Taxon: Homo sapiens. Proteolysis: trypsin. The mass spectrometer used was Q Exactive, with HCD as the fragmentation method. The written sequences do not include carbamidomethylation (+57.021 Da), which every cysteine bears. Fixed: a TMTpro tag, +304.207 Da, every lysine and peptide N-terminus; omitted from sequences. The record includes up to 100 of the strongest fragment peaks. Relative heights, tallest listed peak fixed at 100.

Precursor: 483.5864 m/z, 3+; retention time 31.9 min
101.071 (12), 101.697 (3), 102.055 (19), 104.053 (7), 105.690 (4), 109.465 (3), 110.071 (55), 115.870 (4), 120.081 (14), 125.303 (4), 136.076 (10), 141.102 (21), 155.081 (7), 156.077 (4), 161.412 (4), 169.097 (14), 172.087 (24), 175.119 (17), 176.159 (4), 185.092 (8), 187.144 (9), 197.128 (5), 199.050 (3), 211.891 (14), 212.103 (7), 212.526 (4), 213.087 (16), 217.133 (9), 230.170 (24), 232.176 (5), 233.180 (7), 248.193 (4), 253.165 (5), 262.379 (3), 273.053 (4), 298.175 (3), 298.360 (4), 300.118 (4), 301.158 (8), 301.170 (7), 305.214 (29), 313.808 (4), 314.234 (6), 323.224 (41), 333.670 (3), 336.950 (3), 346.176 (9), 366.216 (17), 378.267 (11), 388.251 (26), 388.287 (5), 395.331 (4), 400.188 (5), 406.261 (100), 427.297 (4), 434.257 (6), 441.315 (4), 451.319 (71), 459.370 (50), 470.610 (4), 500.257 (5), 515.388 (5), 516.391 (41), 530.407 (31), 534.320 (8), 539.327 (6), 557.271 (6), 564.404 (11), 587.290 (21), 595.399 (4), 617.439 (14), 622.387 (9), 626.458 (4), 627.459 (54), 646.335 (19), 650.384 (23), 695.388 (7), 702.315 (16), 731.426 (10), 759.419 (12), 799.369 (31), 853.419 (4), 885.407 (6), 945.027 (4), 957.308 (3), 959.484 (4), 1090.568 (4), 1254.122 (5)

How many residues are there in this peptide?
A total of 10 residues.

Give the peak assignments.
175.119 → y1 +R
500.257 → y4 +STH
587.290 → y5 +S
702.315 → y6 +D
799.369 → y7 +P
400.188 → y7 2+
406.261 → b1 +T
650.384 → b3 +PF
378.267 → a1
622.387 → a3
300.118 → internal-PDS
110.071 → imm H
120.081 → imm F
305.214 → whole tag

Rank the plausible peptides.
TPFPDSSTHR
Est. probability: 0.99

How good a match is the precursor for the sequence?
The theoretical m/z is 483.5866, which gives an error of -0.5 ppm.